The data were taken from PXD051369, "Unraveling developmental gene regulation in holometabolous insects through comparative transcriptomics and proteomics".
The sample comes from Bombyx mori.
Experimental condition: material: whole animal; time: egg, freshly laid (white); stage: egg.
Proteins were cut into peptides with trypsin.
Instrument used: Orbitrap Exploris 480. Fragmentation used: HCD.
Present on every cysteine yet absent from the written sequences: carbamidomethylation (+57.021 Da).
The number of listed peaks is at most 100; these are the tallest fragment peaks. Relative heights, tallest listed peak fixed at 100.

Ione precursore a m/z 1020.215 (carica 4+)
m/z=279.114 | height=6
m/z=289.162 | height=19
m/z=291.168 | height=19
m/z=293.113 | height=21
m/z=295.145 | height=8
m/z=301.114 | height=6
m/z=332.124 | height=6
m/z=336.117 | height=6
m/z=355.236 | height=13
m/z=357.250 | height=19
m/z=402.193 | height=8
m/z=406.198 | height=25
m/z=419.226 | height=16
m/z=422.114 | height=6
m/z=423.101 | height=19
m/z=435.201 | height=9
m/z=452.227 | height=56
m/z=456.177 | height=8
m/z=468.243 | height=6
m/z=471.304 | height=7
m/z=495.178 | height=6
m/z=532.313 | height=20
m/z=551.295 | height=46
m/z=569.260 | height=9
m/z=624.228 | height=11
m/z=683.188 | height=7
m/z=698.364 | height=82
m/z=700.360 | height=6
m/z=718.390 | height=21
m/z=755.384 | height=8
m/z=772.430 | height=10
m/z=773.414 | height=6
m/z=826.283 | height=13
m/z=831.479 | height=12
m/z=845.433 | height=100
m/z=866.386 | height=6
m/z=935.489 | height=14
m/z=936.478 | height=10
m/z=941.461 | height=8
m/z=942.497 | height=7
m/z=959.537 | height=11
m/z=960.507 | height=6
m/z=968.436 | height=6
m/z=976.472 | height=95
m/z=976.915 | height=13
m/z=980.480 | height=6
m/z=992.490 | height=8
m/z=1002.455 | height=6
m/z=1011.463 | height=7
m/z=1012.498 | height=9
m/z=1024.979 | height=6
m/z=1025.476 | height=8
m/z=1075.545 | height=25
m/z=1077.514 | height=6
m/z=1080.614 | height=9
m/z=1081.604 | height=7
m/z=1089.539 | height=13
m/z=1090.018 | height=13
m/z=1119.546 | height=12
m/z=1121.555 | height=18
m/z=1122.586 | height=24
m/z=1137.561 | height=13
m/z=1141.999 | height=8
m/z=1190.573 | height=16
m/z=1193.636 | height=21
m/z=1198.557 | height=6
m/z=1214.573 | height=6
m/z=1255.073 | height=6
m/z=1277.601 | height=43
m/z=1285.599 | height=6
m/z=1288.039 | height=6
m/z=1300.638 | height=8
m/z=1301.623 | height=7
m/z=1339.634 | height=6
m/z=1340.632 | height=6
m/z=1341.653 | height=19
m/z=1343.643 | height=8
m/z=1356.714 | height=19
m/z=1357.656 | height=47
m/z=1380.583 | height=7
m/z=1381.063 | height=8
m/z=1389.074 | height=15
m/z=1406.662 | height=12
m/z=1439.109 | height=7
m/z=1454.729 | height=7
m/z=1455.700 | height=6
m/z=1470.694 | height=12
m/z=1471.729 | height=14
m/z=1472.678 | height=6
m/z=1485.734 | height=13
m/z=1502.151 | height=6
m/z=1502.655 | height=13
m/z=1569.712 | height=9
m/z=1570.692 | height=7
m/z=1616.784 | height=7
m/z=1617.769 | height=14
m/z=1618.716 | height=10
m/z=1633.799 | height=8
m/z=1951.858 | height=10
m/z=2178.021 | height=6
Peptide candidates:
- IIYGDSTADTFKHHWYLEPSM[+15.9949]YESDVMFFVYNR (prob. 90%)
Mods: oxidation on M21
Formula: C189H261N43O55S2
Matched intensity: 42%
Bond coverage: 13 of 32
Residues whose order the peaks leave open: I1-L17, P19-M21, N32-R33
Assignments:
- y(2), 289.162
- y(3), 452.227
- y(4), 551.295
- y(5), 698.364
- y(6), 845.433
- y(7), 976.472
- y(8), 1075.545
- y(9), 1190.573
- y(10), 1277.601
- y(11), 1406.662
- y(12), 1569.712
- b(17)²⁺, 1024.979
- b(18), 2178.021
- b(18)²⁺, 1089.539
- b(21)²⁺, 1255.073
- b(25)²⁺, 1502.151
- y(3)-NH3, 435.201
- int YGD, 336.117
- int YLE, 406.198
- b(17)²⁺ M+1, 1025.476
- b(25)²⁺ M+1, 1502.655